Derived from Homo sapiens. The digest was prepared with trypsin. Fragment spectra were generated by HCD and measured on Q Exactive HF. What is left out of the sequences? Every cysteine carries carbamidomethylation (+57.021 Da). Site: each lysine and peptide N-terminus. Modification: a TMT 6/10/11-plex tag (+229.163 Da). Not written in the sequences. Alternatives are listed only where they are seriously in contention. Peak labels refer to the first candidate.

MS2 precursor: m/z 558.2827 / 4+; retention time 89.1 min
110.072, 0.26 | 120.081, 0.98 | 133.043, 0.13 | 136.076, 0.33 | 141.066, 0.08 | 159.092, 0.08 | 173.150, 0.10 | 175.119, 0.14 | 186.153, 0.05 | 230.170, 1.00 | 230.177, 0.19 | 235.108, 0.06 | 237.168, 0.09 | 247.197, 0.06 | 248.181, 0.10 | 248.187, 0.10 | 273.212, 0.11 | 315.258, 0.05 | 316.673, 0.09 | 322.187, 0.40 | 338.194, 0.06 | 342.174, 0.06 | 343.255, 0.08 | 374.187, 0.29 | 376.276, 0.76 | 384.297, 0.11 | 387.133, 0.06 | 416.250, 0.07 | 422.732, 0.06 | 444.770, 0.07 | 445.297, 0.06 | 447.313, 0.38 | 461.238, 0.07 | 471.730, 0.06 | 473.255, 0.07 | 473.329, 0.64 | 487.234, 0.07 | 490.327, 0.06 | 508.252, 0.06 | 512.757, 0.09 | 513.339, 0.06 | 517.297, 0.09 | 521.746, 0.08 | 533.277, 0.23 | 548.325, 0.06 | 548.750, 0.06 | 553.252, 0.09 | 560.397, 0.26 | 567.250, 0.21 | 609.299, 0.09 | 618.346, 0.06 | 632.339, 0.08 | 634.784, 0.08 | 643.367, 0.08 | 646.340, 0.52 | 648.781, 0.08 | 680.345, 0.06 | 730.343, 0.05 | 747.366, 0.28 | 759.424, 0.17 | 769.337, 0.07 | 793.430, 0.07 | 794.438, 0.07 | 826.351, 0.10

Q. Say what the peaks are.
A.
- y1, 376.28
- y2, 473.33
- y2++, 237.17
- b3, 632.34
- b3++, 316.67
- b4, 747.37
- b4++, 374.19
- b6++, 487.23
- b7++, 567.25
- b8++, 648.78
- b4-NH3, 730.34
- internal-PEC, 387.13
- imm. F, 120.08
- imm. C(cam), 133.04
- imm. Y, 136.08
- cleaved tag, 230.17

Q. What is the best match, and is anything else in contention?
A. RMDDPECYFNSLPK - 99%

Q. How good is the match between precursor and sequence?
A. The m/z calculates to 558.2814, so the error is +2.4 ppm.

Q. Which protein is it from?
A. Kynurenine--oxoglutarate transaminase 3 (KYAT3, Q6YP21), residues 331 to 344.

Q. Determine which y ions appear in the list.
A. y1 and y2.